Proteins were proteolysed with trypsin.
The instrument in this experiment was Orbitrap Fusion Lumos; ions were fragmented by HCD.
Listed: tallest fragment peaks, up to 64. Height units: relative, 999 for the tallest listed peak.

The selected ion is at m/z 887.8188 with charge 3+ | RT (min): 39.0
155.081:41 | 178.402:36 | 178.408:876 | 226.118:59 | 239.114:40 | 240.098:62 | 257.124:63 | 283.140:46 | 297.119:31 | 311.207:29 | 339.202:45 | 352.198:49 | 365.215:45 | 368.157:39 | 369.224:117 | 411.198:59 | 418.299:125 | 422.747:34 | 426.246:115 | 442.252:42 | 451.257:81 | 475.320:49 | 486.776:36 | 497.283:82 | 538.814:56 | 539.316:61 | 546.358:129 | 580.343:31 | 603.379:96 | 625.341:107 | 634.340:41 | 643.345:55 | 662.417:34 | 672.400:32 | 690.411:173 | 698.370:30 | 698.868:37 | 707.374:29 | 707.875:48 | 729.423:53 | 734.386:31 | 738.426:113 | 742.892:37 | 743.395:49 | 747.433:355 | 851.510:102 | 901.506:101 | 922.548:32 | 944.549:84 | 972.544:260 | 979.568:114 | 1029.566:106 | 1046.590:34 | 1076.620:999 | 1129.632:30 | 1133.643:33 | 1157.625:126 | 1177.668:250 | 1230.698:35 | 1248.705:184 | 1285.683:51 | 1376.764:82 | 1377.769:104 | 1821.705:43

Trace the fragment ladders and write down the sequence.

Precursor m/z 887.8188 at 3+ works out to 2660.435 Da neutral mass.

y ladder as read from the C-terminus, with water plus a proton (19.018) as the base:
y(n) 369.224: +350.206 = a gap (residues unknown)
y(n) 426.246: +57.022 = G
y(n) 497.283: +71.037 = A
y(n) 625.341: +128.058 = Q
y(n) 738.426: +113.085 = L/I
y(n) 851.510: +113.084 = L/I
y(n) 922.548: +71.038 = A
y(n) 979.568: +57.020 = G
y(n) 1076.620: +97.052 = P
y(n) 1177.668: +101.048 = T
y(n) 1248.705: +71.037 = A
y(n) 1376.764: +128.059 = Q
MH+ minus the last y ion: 1284.68 = a gap (residues unknown)

b ladder, starting at 1.007 for a proton, read from the N-terminus:
b1 418.299: +417.292 = L/I with the terminal +304.21
b2 475.320: +57.021 = G
b3 546.358: +71.038 = A
b4 603.379: +57.021 = G
b5 690.411: +87.032 = S
b6 747.433: +57.022 = G
b8 901.506: +154.073 = a gap (could be G + P, in either order)
b9 972.544: +71.038 = A
b10 1029.566: +57.022 = G
b11 1157.625: +128.059 = Q
b12 1285.683: +128.058 = Q

Putting the steps together: (tmtpro)-LGAGSG[154.073 Da]AGQQQATPGALLQAG[350.206 Da]. This is not a full sequence. Read L as L or I.

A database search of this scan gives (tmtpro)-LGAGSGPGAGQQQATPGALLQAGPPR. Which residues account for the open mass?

154.073 = PG (calculated 154.074)
350.206 = PPR (calculated 350.207)
The peptide's calculated mass is 2660.432 Da.

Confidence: almost certain
Interpreted peaks: int GP at 155.081; int PGA at 226.118; int QQ at 257.124; int GPGA at 283.140; int PGAL at 339.202; y3-17 at 352.198; y3 at 369.224; int PGAGQ at 411.198; b1 at 418.299; y4 at 426.246; b2 at 475.320; y5 at 497.283; y11^2 at 538.814; y11^2 M+1 at 539.316; b3 at 546.358; int PGALLQ at 580.343; b4 at 603.379; y6 at 625.341; a5 at 662.417; b5-18 at 672.400; b5 at 690.411; b6-18 at 729.423; y7 at 738.426; b6 at 747.433; y8 at 851.510; b8 at 901.506; y9 at 922.548; a9 at 944.549; b9 at 972.544; y10 at 979.568; b10 at 1029.566; y11 at 1076.620; a11 at 1129.632; b11 at 1157.625; y12 at 1177.668; y13-18 at 1230.698; y13 at 1248.705; b12 at 1285.683; y14 at 1376.764; y14 M+1 at 1377.769